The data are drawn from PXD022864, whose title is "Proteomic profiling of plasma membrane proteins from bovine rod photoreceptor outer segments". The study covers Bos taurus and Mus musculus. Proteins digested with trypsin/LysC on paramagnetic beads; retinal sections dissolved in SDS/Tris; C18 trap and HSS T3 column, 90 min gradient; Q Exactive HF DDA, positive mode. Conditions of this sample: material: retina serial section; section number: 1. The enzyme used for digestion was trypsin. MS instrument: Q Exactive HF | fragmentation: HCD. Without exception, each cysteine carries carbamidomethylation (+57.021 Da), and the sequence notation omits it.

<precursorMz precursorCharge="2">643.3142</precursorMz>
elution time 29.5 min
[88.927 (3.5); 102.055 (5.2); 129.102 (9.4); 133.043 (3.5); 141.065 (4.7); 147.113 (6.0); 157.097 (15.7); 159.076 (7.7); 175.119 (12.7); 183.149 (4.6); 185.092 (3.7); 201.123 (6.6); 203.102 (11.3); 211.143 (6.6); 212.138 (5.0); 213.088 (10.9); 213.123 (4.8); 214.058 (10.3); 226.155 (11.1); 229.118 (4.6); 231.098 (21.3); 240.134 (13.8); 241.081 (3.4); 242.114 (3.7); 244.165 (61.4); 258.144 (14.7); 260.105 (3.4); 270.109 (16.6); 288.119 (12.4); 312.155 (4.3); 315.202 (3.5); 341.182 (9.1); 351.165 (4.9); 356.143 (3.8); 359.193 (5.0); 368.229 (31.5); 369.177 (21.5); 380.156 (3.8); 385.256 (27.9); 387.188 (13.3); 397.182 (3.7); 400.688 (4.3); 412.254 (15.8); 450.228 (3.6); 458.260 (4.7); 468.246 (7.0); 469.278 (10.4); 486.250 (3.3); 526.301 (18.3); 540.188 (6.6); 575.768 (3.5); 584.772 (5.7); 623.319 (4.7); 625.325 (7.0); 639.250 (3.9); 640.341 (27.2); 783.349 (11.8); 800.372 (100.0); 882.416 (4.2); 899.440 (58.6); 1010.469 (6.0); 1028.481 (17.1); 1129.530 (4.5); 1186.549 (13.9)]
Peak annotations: 147.113 is y1 +K; 244.165 is y2 +P; 315.202 is y3 +A; 412.254 is y4 +P; 469.278 is y5 +G; 526.301 is y6 +G; 640.341 is y7 +N; 800.372 is y8 +C; 400.688 is y8++; 899.440 is y9 +V; 450.228 is y9++; 1028.481 is y10 +E; 1129.530 is y11 +T; 1186.549 is y12 +G; 157.097 is b2 +VG; 258.144 is b3 +T; 387.188 is b4 +E; 486.250 is b5 +V; 226.155 is y2-H2O; 623.319 is y7-NH3; 783.349 is y8-NH3; 882.416 is y9-NH3; 1010.469 is y10-H2O; 584.772 is y12-H2O++; 240.134 is b3-H2O; 369.177 is b4-H2O; 468.246 is b5-H2O; 129.102 is a2; 359.193 is a4; 458.260 is a5; 141.065 is GT-H2O internal; 159.076 is GT internal; 201.123 is EV-CO internal; 203.102 is TE-CO internal; 213.088 is TE-H2O internal; 229.118 is EV internal; 231.098 is TE internal; 260.105 is VC internal; 270.109 is GTE-H2O internal; 288.119 is GTE internal; 102.055 is Imm-E; 133.043 is Imm-C(cam)
Rank 1: VGTEVCNGGPAPK [very strong, 99%]
Mods: only the fixed ones; Formula: C53H88N16O19S; Mass error: +0.5 ppm; Explained intensity: 78%; Protein: Rod cGMP-specific 3',5'-cyclic phosphodiesterase subunit beta (Pde6b, P23440); Order not shown by the fragments: none